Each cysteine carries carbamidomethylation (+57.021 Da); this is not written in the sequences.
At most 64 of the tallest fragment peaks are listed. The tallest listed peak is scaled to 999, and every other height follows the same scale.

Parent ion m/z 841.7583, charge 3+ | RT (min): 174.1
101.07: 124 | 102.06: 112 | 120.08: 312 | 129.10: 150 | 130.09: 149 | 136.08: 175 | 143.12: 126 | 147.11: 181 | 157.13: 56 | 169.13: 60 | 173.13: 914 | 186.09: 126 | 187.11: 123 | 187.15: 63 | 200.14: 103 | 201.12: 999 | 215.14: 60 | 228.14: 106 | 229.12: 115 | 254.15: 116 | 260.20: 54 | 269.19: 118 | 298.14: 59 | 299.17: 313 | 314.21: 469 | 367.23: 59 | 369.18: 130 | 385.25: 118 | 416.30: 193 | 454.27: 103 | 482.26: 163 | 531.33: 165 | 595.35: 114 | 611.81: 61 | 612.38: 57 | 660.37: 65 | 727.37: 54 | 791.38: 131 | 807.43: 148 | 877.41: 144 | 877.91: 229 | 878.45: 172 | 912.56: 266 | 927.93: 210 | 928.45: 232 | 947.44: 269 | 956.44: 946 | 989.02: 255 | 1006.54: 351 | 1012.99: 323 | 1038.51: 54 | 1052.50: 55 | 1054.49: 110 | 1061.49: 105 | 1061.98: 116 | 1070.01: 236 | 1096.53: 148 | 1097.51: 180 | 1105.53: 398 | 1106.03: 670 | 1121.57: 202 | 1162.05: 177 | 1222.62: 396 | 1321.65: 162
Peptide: SLIANLGTGDEMVTDQAFEDRLK
Est. probability: 99%
Formula: C107H175N29O39S
Calculated mass: 2522.2323 Da
Precursor error: +8.2 ppm
Matched intensity: 76%
Cleavages seen: 17 of 22
From protein: Laminin subunit gamma-1 (LAMC1, P11047)
Location: 1054-1076
Taxon: Homo sapiens
Precursor neutral mass: 2522.253 Da
Order taken from the database: S1-L2, G9-D10, E11-V13, Q16-A17
Peaks accounted for:
101.07: 124 [immonium Q] | 102.06: 112 [immonium E] | 120.08: 312 [immonium F] | 129.10: 150 [y1-H2O] | 130.09: 149 [y1-NH3] | 136.08: 175 [?] | 143.12: 126 [?] | 147.11: 181 [y1] | 157.13: 56 [?] | 169.13: 60 [?] | 173.13: 914 [a2] | 186.09: 126 [internal AN] | 187.11: 123 [?] | 187.15: 63 [?] | 200.14: 103 [y3-NH3^2] | 201.12: 999 [b2] | 215.14: 60 [?] | 228.14: 106 [internal NL] | 229.12: 115 [?] | 254.15: 116 [?] | 260.20: 54 [y2] | 269.19: 118 [?] | 298.14: 59 [?] | 299.17: 313 [internal IAN] | 314.21: 469 [b3] | 367.23: 59 [b4-H2O] | 369.18: 130 [?] | 385.25: 118 [b4] | 416.30: 193 [y3] | 454.27: 103 [?] | 482.26: 163 [b5-NH3] | 531.33: 165 [y4] | 595.35: 114 [b6-NH3] | 611.81: 61 [y10^2] | 612.38: 57 [b6] | 660.37: 65 [y5] | 727.37: 54 [?] | 791.38: 131 [y13^2] | 807.43: 148 [y6] | 877.41: 144 [y15^2] | 877.91: 229 [y15^2+i] | 878.45: 172 [?] | 912.56: 266 [?] | 927.93: 210 [y16^2] | 928.45: 232 [?] | 947.44: 269 [y17-H2O^2] | 956.44: 946 [y17^2] | 989.02: 255 [?] | 1006.54: 351 [y8] | 1012.99: 323 [y18^2] | 1038.51: 54 [?] | 1052.50: 55 [?] | 1054.49: 110 [?] | 1061.49: 105 [y19-NH3^2] | 1061.98: 116 [?] | 1070.01: 236 [y19^2] | 1096.53: 148 [y20-H2O^2] | 1097.51: 180 [?] | 1105.53: 398 [y20^2] | 1106.03: 670 [y20^2+i] | 1121.57: 202 [y9] | 1162.05: 177 [?] | 1222.62: 396 [y10] | 1321.65: 162 [?]

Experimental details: In terms of species, the sample is from Homo sapiens. Conditions of this sample: method: Q Exactive, LC-MS/MS. Fragmentation was done with HCD.